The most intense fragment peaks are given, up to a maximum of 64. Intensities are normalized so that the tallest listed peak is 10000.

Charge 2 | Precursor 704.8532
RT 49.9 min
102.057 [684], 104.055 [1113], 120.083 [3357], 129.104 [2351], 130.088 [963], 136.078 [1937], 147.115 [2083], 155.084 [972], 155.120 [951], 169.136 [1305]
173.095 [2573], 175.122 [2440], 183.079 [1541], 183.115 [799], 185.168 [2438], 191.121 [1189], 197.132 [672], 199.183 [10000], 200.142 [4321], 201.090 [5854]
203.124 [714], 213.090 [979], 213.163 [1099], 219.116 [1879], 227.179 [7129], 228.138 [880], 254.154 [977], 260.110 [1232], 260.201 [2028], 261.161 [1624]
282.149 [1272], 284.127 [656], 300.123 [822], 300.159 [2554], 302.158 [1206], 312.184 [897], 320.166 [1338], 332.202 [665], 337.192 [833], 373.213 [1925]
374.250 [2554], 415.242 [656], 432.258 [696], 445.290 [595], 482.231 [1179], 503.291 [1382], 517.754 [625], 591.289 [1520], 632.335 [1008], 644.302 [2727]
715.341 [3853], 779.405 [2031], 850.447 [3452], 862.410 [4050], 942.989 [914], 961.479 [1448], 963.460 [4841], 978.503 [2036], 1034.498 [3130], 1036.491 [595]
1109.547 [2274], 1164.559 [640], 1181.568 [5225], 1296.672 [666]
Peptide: EAVMQAFEAGDIK
Reliability: confident, 99%
Alternatives: none
Molecular formula: C61H97N15O21S; Monoisotopic mass: 1407.6704 Da; Share of listed intensity explained: 33%; Bonds covered: 9 of 12; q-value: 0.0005
Fragment annotation:
102.057 a1
104.055 M immonium
120.083 F immonium
129.104 y1-H2O
130.088 y1-NH3
147.115 y1
173.095 a2
183.079 b2-H2O
201.090 b2
260.201 y2
282.149 b3-H2O
300.159 b3
302.158 internal AVM
503.291 y5
632.335 y6
779.405 y7
850.447 y8
961.479 y9-NH3
978.503 y9
1109.547 y10
Apparently also in the isolation window: IIFATFASNMHR, charge 2, m/z 704.37; its peaks: y1 175.122, b2 227.179, y2 312.184, b3 374.250, b4 445.290, y5 644.302, y6 715.341, y7 862.410, y8 963.460, y9 1034.498, y10 1181.568

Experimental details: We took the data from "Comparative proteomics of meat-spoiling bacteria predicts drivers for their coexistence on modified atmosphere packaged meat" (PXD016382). Sample details: material: bacterial cells; medium: meat simulation medium; time: exponential growth phase. Proteins were proteolysed with trypsin. MS2 spectra: HCD, acquired on Q Exactive HF-X.